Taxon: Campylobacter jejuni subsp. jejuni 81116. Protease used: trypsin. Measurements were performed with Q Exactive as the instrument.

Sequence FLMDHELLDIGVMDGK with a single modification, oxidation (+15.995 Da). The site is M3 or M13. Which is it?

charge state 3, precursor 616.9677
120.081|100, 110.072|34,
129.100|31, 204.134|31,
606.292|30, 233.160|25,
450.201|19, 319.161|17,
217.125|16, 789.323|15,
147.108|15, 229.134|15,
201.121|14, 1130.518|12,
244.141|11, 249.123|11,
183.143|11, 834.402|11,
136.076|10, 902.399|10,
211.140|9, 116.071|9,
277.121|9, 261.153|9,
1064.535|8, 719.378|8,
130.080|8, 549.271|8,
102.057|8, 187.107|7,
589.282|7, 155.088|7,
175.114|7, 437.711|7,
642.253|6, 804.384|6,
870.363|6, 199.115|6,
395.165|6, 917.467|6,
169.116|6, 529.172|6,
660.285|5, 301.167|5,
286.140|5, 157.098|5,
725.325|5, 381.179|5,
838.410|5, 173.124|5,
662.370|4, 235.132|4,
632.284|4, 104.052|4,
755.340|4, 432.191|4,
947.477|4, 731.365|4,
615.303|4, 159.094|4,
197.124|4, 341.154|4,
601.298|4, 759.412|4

Modified at M3: FLM(ox)DHELLDIGVMDGK. Evidence: y4 at 450.201, y6 at 606.292 and b6 at 789.323. Fits M3. Does not fit M13.

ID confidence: confident, 99%
Peak annotations:
y2	204.134
y3	319.161
y4	450.201
y5	549.271
y6	606.292
y7	719.378
y8	834.402
y9	947.477
b5	660.285
b6	789.323
b6++	395.165
b7	902.399
b9	1130.518
y2-NH3	187.107
y4-H2O	432.191
b6-CH4SO	725.325
b7-CH4SO	838.410
a5	632.284
internal GV	157.098
internal DIG	286.140
internal M(ox)DHE	529.172
immonium M	104.052
immonium H	110.072
immonium F	120.081